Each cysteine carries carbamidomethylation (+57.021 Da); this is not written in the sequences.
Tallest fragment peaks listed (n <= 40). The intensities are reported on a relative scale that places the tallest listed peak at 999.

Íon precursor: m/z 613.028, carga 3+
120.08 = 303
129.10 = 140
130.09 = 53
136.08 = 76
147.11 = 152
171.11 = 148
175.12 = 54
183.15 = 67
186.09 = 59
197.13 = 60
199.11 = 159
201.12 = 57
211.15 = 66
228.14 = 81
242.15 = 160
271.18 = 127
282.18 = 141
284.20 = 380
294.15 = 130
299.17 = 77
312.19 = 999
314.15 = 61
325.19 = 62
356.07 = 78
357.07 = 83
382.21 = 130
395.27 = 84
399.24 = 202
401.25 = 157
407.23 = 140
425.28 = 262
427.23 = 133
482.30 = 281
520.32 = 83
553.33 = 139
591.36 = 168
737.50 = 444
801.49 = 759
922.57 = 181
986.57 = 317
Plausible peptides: {"[Formyl]-VAILGAAGGIGQPLALLM[Oxidation]K": "85%"}
Theoretical neutral mass: 1836.0543 Da
Share of listed intensity explained: 80%
Measured neutral mass: 1836.062 Da
Matched peaks:
120.08 = 303 (unknown)
129.10 = 140 (y1-H2O)
130.09 = 53 (y1-NH3)
136.08 = 76 (unknown)
147.11 = 152 (y1)
171.11 = 148 (a2)
175.12 = 54 (unknown)
183.15 = 67 (PL-CO internal)
186.09 = 59 (GQ internal)
197.13 = 60 (unknown)
199.11 = 159 (b2)
201.12 = 57 (unknown)
211.15 = 66 (PL internal)
228.14 = 81 (GGI internal)
242.15 = 160 (LGA internal)
271.18 = 127 (unknown)
282.18 = 141 (PLA internal)
284.20 = 380 (a3)
294.15 = 130 (y2)
299.17 = 77 (IGQ internal)
312.19 = 999 (b3)
314.15 = 61 (unknown)
325.19 = 62 (unknown)
356.07 = 78 (unknown)
357.07 = 83 (unknown)
382.21 = 130 (unknown)
395.27 = 84 (PLAL internal)
399.24 = 202 (unknown)
401.25 = 157 (y7++)
407.23 = 140 (y3)
425.28 = 262 (b4)
427.23 = 133 (unknown)
482.30 = 281 (b5)
520.32 = 83 (y4)
553.33 = 139 (b6)
591.36 = 168 (y5)
737.50 = 444 (y7-CH4SO)
801.49 = 759 (y7)
922.57 = 181 (y9-CH4SO)
986.57 = 317 (y9)

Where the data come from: organism=Arabidopsis thaliana. The enzyme used for digestion was trypsin. Spectrometer: Q Exactive.